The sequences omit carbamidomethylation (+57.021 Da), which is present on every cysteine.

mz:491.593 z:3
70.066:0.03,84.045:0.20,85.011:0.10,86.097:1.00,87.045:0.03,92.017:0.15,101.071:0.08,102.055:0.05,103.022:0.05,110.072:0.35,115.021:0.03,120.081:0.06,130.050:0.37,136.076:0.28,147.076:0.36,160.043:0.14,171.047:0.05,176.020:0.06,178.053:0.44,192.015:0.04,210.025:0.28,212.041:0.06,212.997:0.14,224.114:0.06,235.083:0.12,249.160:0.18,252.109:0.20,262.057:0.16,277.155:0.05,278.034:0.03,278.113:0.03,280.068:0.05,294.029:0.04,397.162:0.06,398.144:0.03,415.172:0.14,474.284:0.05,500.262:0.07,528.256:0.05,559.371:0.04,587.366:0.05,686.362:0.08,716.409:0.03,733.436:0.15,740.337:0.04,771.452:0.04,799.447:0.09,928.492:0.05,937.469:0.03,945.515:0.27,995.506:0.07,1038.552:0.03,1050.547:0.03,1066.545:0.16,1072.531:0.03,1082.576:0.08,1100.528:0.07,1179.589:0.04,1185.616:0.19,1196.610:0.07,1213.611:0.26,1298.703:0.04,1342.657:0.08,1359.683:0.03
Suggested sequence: LYNHPDVRAFLQ
Conf.: 99%
Not ruled out: none close
Mods: none
Monoisotopic mass: 1471.7572 Da
Bonds covered: 9 of 11
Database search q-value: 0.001
Organism: Homo sapiens
Peptide ends: one end was not made by the enzyme
Ion assignments: 70.07 is imm. P; 84.05 is imm. Q-NH3; 86.10 is imm. L/I; 101.07 is imm. Q; 110.07 is imm. H; 120.08 is imm. F; 130.05 is y1-NH3; 136.08 is imm. Y; 147.08 is y1; 224.11 is int(NH-CO); 249.16 is a2; 252.11 is int(NH); 277.16 is b2; 278.11 is int(YN); 415.17 is int(YNH); 474.28 is int(VRAF); 500.26 is a4; 528.26 is b4; 686.36 is int(PDVRAF); 716.41 is y6-NH3; 733.44 is y6; 740.34 is b6; 928.49 is y8-NH3; 945.52 is y8; 995.51 is b8; 1038.55 is a9; 1066.55 is b9; 1082.58 is y9; 1179.59 is y10-NH3; 1185.62 is a10; 1196.61 is y10; 1213.61 is b10; 1342.66 is y11-NH3; 1359.68 is y11

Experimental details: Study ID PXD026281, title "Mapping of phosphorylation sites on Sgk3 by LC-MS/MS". The sample comes from Homo sapiens. The proteins underwent Glu-C digestion. Which instrument? Q Exactive. Fragments with a clear isotope pattern were recalculated as singly charged ions.